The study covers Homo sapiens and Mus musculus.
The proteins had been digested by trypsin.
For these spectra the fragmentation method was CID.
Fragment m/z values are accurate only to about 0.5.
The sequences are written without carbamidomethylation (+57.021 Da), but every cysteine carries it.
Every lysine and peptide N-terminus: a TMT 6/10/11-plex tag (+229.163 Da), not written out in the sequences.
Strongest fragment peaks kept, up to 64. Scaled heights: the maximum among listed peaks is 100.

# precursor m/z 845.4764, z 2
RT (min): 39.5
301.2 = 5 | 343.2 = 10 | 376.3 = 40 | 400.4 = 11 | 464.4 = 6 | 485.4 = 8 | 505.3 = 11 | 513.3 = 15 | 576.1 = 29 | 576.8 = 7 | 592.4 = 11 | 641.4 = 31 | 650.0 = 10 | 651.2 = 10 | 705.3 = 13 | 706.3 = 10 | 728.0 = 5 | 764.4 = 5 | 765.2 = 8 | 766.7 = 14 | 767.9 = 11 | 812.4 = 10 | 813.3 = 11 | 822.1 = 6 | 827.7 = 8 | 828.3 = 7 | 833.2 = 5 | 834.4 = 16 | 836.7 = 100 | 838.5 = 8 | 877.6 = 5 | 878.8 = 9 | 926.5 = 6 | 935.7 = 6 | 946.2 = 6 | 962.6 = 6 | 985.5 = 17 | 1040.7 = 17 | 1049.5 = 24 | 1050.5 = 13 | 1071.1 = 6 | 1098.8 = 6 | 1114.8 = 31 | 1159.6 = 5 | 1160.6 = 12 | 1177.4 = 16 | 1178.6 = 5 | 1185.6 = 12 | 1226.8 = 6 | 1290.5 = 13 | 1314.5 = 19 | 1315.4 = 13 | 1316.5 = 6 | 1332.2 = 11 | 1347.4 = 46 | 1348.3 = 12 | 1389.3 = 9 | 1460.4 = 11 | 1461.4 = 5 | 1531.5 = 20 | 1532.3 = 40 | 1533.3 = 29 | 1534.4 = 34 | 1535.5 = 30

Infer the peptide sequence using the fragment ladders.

Converting the precursor at m/z 845.4764 (2+) to neutral mass gives 1688.938 Da.

With water plus a proton (19.018) as the starting point, the y ladder from the C-terminus reads:
y1 376.3: +357.3 = K(+229.16)
y2 505.3: +129.0 = E
y3 576.1: +70.8 = A
y4 705.3: +129.2 = E
y5 834.4: +129.1 = E
y6 962.6: +128.2 = Q
y7 1049.5: +86.9 = S
y8 1177.4: +127.9 = Q
y9 1290.5: +113.1 = L/I
y10 1347.4: +56.9 = G
Spacing between the final y ion and MH+: 342.5 = L/I with the terminal +229.16

With a proton (1.007) as the starting point, the b ladder from the N-terminus reads:
b1 343.2: +342.2 = L/I with the terminal +229.16
b2 400.4: +57.2 = G
b3 513.3: +112.9 = L/I
b4 641.4: +128.1 = Q
b 985.5: +344.1 = a gap of unknown composition
b 1114.8: +129.3 = E
b 1185.6: +70.8 = A
b 1314.5: +128.9 = E
How far from the last b ion to MH+ minus water? 357.4 = K(+229.16)

For the matched peptide, IGLQSQEEAEK, the calculated mass is 1688.935 Da. The steps do not tell L from I, so the letters chosen there are not shown by the ladders.

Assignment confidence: 0.99
Explained peaks: 343.2: b1, 376.3: y1, 400.4: b2, 485.4: a3, 505.3: y2, 513.3: b3, 576.1: y3, 641.4: b4, 705.3: y4, 828.3: a6, 834.4: y5, 836.7: precursor-H2O 2+, 838.5: b6-H2O, 962.6: y6, 985.5: b7, 1049.5: y7, 1050.5: y7 M+1, 1114.8: b8, 1159.6: y8-H2O, 1160.6: y8-NH3, 1177.4: y8, 1178.6: y8 M+1, 1185.6: b9, 1290.5: y9, 1314.5: b10, 1315.4: b10 M+1, 1347.4: y10, 1348.3: y10 M+1